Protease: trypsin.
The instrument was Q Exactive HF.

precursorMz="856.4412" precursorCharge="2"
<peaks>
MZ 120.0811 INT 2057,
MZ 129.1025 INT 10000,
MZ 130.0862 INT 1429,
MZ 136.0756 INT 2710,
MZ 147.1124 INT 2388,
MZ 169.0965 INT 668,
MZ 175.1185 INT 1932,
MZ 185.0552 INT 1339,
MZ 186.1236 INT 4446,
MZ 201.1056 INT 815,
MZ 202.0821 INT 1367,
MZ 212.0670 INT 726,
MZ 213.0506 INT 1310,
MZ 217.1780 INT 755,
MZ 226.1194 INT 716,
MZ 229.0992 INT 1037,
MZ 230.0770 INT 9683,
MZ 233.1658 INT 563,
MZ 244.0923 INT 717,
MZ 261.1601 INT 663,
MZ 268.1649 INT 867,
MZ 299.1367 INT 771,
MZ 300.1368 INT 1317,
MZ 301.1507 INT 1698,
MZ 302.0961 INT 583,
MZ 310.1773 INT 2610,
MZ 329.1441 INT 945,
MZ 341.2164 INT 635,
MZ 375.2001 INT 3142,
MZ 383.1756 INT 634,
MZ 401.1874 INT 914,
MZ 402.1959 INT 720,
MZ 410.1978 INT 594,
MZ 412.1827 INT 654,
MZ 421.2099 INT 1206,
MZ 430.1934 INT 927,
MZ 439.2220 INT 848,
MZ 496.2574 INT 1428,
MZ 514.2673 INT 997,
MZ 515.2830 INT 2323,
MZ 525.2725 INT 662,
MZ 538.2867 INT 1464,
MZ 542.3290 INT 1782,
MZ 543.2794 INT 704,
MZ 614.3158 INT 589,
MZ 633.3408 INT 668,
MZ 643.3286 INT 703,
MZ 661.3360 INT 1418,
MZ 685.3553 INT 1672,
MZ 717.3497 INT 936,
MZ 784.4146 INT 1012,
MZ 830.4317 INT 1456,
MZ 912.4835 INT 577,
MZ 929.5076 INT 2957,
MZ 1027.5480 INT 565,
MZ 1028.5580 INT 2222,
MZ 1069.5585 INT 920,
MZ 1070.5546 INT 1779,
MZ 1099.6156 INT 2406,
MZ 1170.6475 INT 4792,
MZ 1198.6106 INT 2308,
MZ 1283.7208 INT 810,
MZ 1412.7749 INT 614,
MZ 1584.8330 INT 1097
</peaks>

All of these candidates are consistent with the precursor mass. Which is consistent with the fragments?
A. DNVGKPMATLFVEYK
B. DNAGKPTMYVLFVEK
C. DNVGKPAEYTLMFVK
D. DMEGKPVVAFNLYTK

DNVGKPMATLFVEYK, choice A. Totals of matched b and y ions: 9 for A, 3 for B, 5 for C and 1 for D.

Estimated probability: 0.99
Annotation: 147.1124 (y1), 310.1773 (y2), 439.2220 (y3), 538.2867 (y4), 685.3553 (y5), 1198.6106 (y10), 230.0770 (b2), 329.1441 (b3), 514.2673 (b5), 129.1025 (y1-H2O), 130.0862 (y1-NH3), 421.2099 (y3-H2O), 212.0670 (b2-H2O), 213.0506 (b2-NH3), 496.2574 (b5-H2O), 202.0821 (a2), 301.1507 (a3), 300.1368 (int PMA), 401.1874 (int PMAT), 661.3360 (int PMATLF), 120.0811 (F immonium), 136.0756 (Y immonium)
Probable co-eluting peptide: KGDEIAAVVLQVDAER (2+), giving 175.1185 (y1), 186.1236 (b2), 375.2001 (y3), 430.1934 (b4), 543.2794 (b5), 614.3158 (b6), 717.3497 (y6), 784.4146 (b8), 830.4317 (y7), 929.5076 (y8), 1099.6156 (y10), 1170.6475 (y11), 1412.7749 (y13)